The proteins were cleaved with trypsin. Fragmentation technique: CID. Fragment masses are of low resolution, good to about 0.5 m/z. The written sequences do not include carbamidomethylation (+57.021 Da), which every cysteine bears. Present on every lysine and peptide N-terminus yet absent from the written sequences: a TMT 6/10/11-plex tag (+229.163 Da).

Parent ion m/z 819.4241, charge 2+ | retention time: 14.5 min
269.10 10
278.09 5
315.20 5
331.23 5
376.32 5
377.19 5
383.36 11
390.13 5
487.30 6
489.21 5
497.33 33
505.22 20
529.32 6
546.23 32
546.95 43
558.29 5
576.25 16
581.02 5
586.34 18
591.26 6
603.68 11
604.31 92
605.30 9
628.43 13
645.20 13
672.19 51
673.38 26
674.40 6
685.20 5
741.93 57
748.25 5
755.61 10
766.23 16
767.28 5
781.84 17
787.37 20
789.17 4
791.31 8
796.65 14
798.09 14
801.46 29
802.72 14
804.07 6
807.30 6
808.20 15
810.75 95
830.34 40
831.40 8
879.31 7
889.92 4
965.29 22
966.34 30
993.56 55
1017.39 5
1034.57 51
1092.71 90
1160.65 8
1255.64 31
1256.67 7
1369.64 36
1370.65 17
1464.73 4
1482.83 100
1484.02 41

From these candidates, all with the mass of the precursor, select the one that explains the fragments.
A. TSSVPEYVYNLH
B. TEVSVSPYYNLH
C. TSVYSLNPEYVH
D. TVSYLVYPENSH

TSSVPEYVYNLH, labeled A. Compare the matched b and y ions: 15 for A, 8 for B, 4 for C and 3 for D.

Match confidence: firm, 99%
Ions assigned:
- 269.10: y(2) +LH
- 383.36: y(3) +N
- 546.23: y(4) +Y
- 645.20: y(5) +V
- 808.20: y(6) +Y
- 1034.57: y(8) +PE
- 331.23: b(1) +T
- 505.22: b(3) +SS
- 604.31: b(4) +V
- 830.34: b(6) +PE
- 993.56: b(7) +Y
- 1092.71: b(8) +V
- 1255.64: b(9) +Y
- 1369.64: b(10) +N
- 1482.83: b(11) +L
- 529.32: y(4)-NH3
- 628.43: y(5)-NH3
- 791.31: y(6)-NH3
- 1017.39: y(8)-NH3
- 558.29: y(9)-H2O++
- 487.30: b(3)-H2O
- 586.34: b(4)-H2O
- 1464.73: b(11)-H2O
- 390.13: a(2)
- 576.25: a(4)
- 810.75: p-H2O++
- 605.30: b(4) isotope
- 831.40: b(6) isotope
- 1256.67: b(9) isotope
- 1370.65: b(10) isotope
- 1484.02: b(11) isotope